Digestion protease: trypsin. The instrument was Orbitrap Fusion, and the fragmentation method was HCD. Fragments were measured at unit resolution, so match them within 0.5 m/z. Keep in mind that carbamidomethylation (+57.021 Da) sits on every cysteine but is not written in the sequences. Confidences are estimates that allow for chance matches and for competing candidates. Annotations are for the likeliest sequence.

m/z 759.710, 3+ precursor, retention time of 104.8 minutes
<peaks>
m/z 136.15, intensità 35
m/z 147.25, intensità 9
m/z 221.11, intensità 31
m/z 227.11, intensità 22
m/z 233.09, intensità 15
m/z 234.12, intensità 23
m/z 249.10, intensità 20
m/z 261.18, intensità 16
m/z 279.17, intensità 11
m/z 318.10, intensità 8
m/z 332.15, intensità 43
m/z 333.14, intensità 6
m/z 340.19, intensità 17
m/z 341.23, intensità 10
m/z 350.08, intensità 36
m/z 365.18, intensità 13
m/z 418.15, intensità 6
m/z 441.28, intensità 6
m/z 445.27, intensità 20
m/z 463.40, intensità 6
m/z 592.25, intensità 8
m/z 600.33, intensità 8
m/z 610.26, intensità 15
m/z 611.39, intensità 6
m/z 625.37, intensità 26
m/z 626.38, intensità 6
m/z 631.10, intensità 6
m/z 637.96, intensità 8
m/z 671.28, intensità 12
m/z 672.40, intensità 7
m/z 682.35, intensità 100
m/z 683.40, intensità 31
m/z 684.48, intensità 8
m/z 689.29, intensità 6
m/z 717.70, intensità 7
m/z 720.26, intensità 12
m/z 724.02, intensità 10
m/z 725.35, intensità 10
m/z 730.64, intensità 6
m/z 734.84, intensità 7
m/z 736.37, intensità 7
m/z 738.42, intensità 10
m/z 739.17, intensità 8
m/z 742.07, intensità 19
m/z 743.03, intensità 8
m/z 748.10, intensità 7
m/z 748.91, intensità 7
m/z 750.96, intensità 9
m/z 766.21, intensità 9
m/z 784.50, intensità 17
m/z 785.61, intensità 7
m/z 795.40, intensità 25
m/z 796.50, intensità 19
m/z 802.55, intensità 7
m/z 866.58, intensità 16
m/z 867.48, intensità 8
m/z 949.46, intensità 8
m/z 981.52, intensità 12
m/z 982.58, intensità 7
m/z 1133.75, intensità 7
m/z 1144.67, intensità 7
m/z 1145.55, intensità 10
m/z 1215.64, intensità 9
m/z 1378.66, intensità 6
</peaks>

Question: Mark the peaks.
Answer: y1+ at 147.25; y2+ at 234.12; y3+ at 365.18; y5+ at 625.37; y6+ at 682.35; y7+ at 795.40; y9+ at 981.52; y10+ at 1144.67; y11+ at 1215.64; y12+ at 1378.66; y13++ at 738.42; b2+ at 249.10; b3+ at 350.08; b4+ at 463.40; b6+ at 689.29; b7+ at 802.55; b10+ at 1133.75; b13++ at 742.07; b3-H2O+ at 332.15; b4-H2O+ at 445.27; b6-H2O+ at 671.28; b7-H2O+ at 784.50; a2+ at 221.11; y8+ or b16-H2O++ at 866.58; immonium Y at 136.15; y5+ isotope at 626.38; b6-H2O+ isotope at 672.40; y6+ isotope at 683.40; b7-H2O+ isotope at 785.61; y9+ isotope at 982.58

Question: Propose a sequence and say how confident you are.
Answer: TFTLPELPYAYDALGPYMSK
Estimated confidence: confident, 99%

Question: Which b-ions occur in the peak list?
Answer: b2, b3, b4, b6, b7, b10 and b13.

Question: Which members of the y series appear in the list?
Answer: y1, y2, y3, y5, y6, y7, y9, y10, y11, y12 and y13.

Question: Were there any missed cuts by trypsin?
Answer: None.